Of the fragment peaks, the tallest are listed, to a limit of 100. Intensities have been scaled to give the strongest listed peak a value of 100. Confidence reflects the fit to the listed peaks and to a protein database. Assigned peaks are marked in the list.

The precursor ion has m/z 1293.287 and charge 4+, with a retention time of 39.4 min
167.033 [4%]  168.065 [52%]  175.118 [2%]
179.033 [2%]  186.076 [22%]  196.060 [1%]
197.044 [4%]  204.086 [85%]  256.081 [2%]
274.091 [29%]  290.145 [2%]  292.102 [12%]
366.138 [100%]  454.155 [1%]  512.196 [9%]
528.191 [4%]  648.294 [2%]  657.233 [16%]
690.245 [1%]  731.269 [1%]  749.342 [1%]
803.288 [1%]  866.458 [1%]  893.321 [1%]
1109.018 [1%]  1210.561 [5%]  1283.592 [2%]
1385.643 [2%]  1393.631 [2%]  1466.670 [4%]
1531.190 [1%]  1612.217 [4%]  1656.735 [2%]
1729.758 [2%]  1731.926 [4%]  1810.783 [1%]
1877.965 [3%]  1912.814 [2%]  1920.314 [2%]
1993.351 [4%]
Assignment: no confident match

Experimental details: The digest was prepared with trypsin. Precursor fragmentation: HCD.